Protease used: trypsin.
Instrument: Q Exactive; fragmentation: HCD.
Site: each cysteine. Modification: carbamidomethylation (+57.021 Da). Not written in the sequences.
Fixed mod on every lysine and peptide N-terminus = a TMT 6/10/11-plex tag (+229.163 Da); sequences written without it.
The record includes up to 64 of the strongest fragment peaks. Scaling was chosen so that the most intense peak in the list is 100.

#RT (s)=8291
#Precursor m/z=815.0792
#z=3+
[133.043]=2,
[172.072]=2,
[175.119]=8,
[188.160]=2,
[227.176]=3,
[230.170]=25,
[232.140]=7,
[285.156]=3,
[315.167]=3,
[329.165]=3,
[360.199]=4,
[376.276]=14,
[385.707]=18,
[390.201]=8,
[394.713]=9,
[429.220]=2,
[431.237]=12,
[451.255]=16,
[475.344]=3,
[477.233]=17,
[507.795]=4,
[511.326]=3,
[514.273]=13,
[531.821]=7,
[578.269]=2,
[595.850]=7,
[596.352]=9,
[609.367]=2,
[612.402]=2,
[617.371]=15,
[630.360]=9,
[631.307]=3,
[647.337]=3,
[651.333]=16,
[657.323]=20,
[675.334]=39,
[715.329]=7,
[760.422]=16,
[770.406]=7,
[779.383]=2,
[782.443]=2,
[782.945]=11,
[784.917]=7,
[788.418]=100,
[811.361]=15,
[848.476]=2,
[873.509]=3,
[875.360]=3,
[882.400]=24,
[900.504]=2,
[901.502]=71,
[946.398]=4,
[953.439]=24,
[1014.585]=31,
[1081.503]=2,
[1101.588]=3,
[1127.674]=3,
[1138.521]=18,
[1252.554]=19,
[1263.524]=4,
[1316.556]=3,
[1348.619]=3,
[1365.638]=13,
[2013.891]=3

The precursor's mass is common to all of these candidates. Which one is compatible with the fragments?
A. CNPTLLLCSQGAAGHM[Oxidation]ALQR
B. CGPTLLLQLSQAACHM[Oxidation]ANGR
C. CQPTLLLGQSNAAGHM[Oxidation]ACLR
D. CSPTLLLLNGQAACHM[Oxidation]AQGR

Candidate D. Ion matches (b and y): 2 for A, 3 for B, 2 for C and 16 for D.

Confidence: 99%
Fragment annotation:
immonium C(cam) 133.043
internal NG 172.072
y1 175.119
internal LL 227.176
intact tag 230.170
y2 232.140
internal LNG 285.156
y3 360.199
b1 390.201
y4 431.237
b2 477.233
y5-CH4SO 514.273
y5 578.269
a4 647.337
y6-CH4SO 651.333
b4-H2O 657.323
b4 675.334
y6 715.329
a5 760.422
b5-H2O 770.406
b5 788.418
y7-CH4SO 811.361
a6 873.509
y7 875.360
y8-CH4SO 882.400
b6 901.502
y8 946.398
y9-CH4SO 953.439
b7 1014.585
y10-CH4SO 1081.503
b8 1127.674
y11-CH4SO 1138.521
y12-CH4SO 1252.554
y12 1316.556
y13-CH4SO 1365.638